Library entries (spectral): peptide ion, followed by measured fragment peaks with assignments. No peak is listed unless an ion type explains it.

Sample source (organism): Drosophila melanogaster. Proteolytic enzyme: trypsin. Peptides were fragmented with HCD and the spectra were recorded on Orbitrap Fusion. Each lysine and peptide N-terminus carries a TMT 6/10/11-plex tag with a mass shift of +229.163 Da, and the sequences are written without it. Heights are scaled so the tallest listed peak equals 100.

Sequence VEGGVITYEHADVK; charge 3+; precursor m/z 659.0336
136.076 36 imm. Y
181.108 6 int HA-CO
209.103 12 int HA
230.170 89 tag ion
237.123 9 int TY-CO
249.098 8 int EH-H2O
265.118 5 int TY
267.108 9 int EH
301.243 8 a1
324.130 7 int HAD
329.238 11 b1
376.275 69 y1
399.737 20 y5^2
458.281 13 b2
475.344 66 y2
515.302 6 b3
572.324 43 b4
590.370 58 y3
643.397 32 y4-H2O
661.408 77 y4
671.392 100 b5
756.481 6 a6
784.476 44 b6
798.467 28 y5
867.513 26 b7-H2O
885.524 35 b7
927.509 10 y6
1030.576 7 b8-H2O
1031.579 8 b8-H2O iso1
1048.586 8 b8
1049.590 11 b8 iso1
1177.629 23 b9
1178.632 28 b9 iso1
Estimated confidence: high

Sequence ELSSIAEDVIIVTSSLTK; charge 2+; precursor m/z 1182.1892
213.159 2 int VI
227.175 3 int II
230.170 100 tag ion
316.113 6 int AED
331.217 26 a1
344.144 3 int EDV
359.212 67 b1
376.274 53 y1
415.181 5 int AEDV
444.300 14 a2
459.311 2 y2-H2O
472.295 40 b2
477.322 47 y2
531.334 5 a3
541.318 3 b3-H2O
559.327 38 b3
590.406 19 y3
618.365 12 a4
628.349 19 b4-H2O
646.359 58 b4
677.438 24 y4
731.448 22 a5
741.433 22 b5-H2O
759.443 45 b5
764.469 23 y5
830.480 35 b6
847.505 2 y6-H2O
865.518 37 y6
931.532 3 a7
959.521 19 b7
964.585 37 y7
1056.540 6 b8-H2O
1074.549 87 b8
1077.669 27 y8
1145.623 7 a9
1173.616 47 b9
1190.753 13 y9
1286.699 34 b10
1289.826 9 y10
1399.784 17 b11
1404.848 3 y11
1498.853 7 b12
1604.922 5 y13
1605.932 9 y13 iso1
Estimated confidence: high

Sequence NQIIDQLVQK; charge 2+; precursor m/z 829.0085
230.170 100 tag ion
244.092 4 int DQ
316.217 7 a1
344.212 31 b1
357.176 7 int IDQ
376.275 46 y1
444.276 18 a2
470.259 3 int QIID
472.271 65 b2
486.322 3 y2-H2O
487.307 8 y2-NH3
504.333 45 y2
557.360 19 a3
585.355 49 b3
603.402 31 y3
670.444 3 a4
698.438 24 b4
716.486 16 y4
796.439 5 b5-NH3
813.466 67 b5
820.000 3 parent-H2O^2
820.493 20 parent-NH3^2
844.544 31 y5
913.529 7 a6
924.495 3 b6-NH3
941.524 40 b6
959.571 26 y6
1026.612 5 a7
1037.580 3 b7-NH3
1054.607 27 b7
1072.654 22 y7
1153.676 17 b8
1185.737 9 y8
1281.734 6 b9
Estimated confidence: high

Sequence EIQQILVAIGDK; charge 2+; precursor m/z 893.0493
230.170 100 tag ion
242.149 5 int IQ
257.123 2 int QQ
331.217 16 a1
359.212 66 b1
370.207 6 int IQQ
376.275 94 y1
444.301 16 a2
472.296 39 b2
491.301 13 y2
548.323 46 y3
572.359 8 a3
600.354 50 b3
661.406 26 y4
700.418 19 a4
728.412 81 b4
732.443 52 y5
813.502 10 y6-H2O
831.512 30 y6
841.496 59 b5
884.535 6 parent-NH3^2
885.034 9 parent-NH3^2 iso1
926.587 2 y7-H2O
944.596 29 y7
954.580 60 b6
1053.648 35 b7
1057.678 17 y8
1124.684 26 b8
1168.720 2 y9-NH3
1185.735 10 y9
1237.767 7 b9
1296.775 3 y10-NH3
1313.790 9 y10
1409.821 8 b11
Estimated confidence: high

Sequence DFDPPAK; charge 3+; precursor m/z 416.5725
120.081 5 imm. F
141.102 3 int PA-CO
169.097 1 int PA
230.170 29 tag ion
272.686 11 y3^2
321.212 3 y4^2
345.197 48 b1
359.249 2 y1-NH3
376.275 46 y1
429.302 2 y2-H2O
447.312 65 y2
464.270 20 a2
492.265 29 b2
526.354 1 y3-H2O
544.365 53 y3
589.281 3 b3-H2O
607.292 100 b3
641.417 2 y4
704.344 5 b4
Estimated confidence: high

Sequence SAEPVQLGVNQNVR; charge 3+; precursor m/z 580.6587
158.093 1 y1-NH3
169.134 5 int PV-CO
175.119 7 y1
197.129 4 int PV
214.119 1 int VN
214.155 3 int QL-CO
227.103 2 int EP
230.170 3 tag ion
242.150 2 int QL
243.109 4 int NQ
257.161 1 y2-NH3
271.140 1 int GVN
274.188 3 y2
299.172 1 int QLG
317.202 4 b1
325.187 4 int PVQ
357.152 2 int NQN
360.245 3 a2
371.204 3 y3-NH3
388.239 12 b2
456.221 1 int VNQN
489.288 9 a3
499.271 2 b3-H2O
516.289 6 y4
517.282 100 b3
613.307 4 y5-NH3
614.336 19 b4
630.333 19 y5
685.410 13 a5
695.394 2 b5-H2O
713.405 32 b5
729.402 8 y6
769.397 3 y7-NH3
786.424 43 y7
813.469 3 a6
841.464 14 b6
882.481 1 y8-NH3
899.508 21 y8
1010.541 5 y9-NH3
1027.567 8 y9
Estimated confidence: high